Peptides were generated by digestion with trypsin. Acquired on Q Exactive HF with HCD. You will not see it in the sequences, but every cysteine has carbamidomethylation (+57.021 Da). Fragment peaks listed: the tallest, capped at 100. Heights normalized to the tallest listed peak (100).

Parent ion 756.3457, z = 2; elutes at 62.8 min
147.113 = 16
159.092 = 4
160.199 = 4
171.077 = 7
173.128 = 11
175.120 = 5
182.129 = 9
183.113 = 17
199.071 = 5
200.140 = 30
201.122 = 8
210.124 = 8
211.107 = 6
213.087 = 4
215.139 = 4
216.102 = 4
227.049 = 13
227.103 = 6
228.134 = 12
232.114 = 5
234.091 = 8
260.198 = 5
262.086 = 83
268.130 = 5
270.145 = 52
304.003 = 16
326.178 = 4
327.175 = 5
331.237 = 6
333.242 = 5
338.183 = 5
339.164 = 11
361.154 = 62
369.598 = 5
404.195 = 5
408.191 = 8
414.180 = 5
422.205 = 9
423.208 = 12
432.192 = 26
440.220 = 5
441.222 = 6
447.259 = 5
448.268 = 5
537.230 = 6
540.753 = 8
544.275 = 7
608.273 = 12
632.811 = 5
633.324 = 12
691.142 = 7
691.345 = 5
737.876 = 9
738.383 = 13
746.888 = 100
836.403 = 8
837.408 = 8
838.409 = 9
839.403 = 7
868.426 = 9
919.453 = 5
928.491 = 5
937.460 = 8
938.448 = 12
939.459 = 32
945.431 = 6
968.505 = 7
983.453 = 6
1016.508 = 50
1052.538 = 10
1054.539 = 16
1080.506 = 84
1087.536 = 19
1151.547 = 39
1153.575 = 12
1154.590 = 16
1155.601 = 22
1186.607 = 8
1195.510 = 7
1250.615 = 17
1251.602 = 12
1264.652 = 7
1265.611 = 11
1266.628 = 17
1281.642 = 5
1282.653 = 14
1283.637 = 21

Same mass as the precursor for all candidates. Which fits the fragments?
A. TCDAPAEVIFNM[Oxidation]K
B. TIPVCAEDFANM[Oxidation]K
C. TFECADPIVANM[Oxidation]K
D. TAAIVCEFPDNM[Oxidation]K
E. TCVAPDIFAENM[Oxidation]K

E.

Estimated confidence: very strong
Marked peaks:
m/z 147.113: y1
m/z 234.091: a2
m/z 262.086: b2
m/z 361.154: b3
m/z 404.195: a4
m/z 408.191: y3
m/z 414.180: b4-H2O
m/z 432.192: b4
m/z 537.230: y4
m/z 540.753: y9++
m/z 544.275: y5-CH4SO
m/z 608.273: y5
m/z 691.345: y6-CH4SO
m/z 868.426: y7
m/z 919.453: y8-CH4SO
m/z 983.453: y8
m/z 1016.508: y9-CH4SO
m/z 1080.506: y9
m/z 1151.547: y10
m/z 1186.607: y11-CH4SO
m/z 1250.615: y11